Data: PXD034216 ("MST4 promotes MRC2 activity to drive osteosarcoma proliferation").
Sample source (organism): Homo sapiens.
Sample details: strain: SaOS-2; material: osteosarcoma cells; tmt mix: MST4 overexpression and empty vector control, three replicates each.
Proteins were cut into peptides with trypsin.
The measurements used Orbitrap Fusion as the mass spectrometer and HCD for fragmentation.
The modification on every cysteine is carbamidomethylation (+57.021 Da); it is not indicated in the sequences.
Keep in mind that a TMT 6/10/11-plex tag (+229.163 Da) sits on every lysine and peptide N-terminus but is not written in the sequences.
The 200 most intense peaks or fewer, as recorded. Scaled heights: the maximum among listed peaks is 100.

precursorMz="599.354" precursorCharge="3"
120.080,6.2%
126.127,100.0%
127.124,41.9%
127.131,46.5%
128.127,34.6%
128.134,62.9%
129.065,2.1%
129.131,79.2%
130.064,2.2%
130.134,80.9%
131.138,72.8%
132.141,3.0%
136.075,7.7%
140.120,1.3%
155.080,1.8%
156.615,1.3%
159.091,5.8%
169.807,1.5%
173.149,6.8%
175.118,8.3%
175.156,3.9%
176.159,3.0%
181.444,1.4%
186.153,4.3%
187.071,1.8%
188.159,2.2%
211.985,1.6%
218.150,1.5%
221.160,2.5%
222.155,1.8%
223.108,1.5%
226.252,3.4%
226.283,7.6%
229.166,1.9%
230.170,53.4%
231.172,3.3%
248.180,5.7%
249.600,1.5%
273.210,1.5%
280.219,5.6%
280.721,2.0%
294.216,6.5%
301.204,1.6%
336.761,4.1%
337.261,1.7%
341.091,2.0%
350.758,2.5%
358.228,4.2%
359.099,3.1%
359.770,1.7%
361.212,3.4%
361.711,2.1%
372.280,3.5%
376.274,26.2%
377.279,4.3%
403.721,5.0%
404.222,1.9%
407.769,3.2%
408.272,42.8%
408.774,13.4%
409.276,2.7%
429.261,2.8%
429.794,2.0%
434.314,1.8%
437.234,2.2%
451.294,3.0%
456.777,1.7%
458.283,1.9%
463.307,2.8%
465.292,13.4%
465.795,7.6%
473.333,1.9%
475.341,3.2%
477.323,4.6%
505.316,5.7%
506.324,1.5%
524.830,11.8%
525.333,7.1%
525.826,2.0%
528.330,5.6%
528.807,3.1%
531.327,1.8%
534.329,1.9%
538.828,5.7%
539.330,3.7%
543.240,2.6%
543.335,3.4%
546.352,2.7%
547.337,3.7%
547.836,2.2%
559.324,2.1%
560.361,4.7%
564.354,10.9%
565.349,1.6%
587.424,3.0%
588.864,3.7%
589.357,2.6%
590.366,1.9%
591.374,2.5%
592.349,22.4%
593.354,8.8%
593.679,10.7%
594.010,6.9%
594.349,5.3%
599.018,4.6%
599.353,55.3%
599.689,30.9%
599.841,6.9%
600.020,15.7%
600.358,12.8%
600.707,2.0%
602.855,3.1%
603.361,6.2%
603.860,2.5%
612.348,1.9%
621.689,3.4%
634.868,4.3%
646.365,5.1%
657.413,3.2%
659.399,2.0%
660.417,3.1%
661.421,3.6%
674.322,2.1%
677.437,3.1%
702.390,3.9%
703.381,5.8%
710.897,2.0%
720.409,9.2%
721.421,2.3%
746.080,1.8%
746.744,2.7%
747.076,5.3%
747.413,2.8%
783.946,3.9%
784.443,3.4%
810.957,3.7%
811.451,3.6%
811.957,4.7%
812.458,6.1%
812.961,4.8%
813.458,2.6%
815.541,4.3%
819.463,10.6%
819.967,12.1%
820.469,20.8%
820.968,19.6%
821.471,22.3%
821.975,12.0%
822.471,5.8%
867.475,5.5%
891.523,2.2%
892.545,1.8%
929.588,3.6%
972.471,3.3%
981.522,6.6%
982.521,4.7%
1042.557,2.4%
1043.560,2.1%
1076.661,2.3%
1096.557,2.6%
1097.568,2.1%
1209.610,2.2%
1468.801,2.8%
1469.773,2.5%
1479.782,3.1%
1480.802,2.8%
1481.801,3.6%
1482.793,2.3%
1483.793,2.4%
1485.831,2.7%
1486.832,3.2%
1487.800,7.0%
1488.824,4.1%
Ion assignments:
120.08	imm F
126.13	reporter
127.12	reporter
127.13	reporter
128.13	reporter
128.13	reporter
129.13	reporter
130.13	reporter
131.14	reporter
132.14	reporter M+1
230.17	intact tag
231.17	intact tag M+1
294.22	b1++
350.76	b2++
376.27	y1
377.28	y1 M+1
408.27	b3++
408.77	b3++ M+1
409.28	b3++ M+2
456.78	b4-NH3++
465.29	b4++
465.80	b4++ M+1
505.32	y2
506.32	y2 M+1
538.83	b5++
539.33	b5++ M+1
587.42	b1
592.35	y3
593.35	y3 M+1
593.68	precursor-NH3+++
594.01	precursor-NH3+++ M+1
594.35	precursor-NH3+++ M+2
599.35	precursor+++
599.69	precursor+++ M+1
600.02	precursor+++ M+2
600.36	precursor+++ M+3
602.86	b6++
646.37	b7++
702.39	y4-H2O
703.38	y4-NH3
710.90	b8++
720.41	y4
815.54	b3
867.48	y5
929.59	b4
981.52	y6
982.52	y6 M+1
1076.66	b5
1096.56	y7
1097.57	y7 M+1
1209.61	y8
Best match: KLDNFQSEK, very strong
Mods: only the fixed ones; Chemical formula: C72[13C]12H137N16[15N]3O23; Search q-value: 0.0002; Order not fixed by the main ion series: none